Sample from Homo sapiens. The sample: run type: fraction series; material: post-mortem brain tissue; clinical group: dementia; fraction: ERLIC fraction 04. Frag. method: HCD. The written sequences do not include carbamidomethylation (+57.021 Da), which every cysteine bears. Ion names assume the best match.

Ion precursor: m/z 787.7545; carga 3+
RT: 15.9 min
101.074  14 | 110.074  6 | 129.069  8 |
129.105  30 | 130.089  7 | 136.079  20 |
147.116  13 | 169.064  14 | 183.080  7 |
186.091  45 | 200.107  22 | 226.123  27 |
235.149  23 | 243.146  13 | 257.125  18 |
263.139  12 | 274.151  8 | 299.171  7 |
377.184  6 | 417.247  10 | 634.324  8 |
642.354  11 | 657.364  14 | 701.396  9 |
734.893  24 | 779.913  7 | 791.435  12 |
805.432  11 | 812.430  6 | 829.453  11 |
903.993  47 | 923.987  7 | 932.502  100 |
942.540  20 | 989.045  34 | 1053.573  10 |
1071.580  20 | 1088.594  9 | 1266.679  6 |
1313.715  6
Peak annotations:
- 805.432: y8
- 642.354: y12^2
- 734.893: y14^2
- 791.435: y15^2
- 903.993: y17^2
- 932.502: y18^2
- 989.045: y19^2
- 1088.594: y21^2
- 257.125: b3
- 1266.679: y12-NH3
- 923.987: y18-NH3^2
- 299.171: internal-QLG
Rank 1: GQAQLGPQLGQPQPRPPPQGGPR
Conf.: 90%
Formula: C102H165N35O30
Theoretical neutral mass: 2360.2462 Da
Intensity explained: 42%
Bonds covered: 9 of 22
Protein: Synapsin-3 (SYN3, O14994)
Location: 421-443
Residues whose order the peaks leave open: G1-Q2, P7-Q8, G10-Q11, P12-R15, P16-R23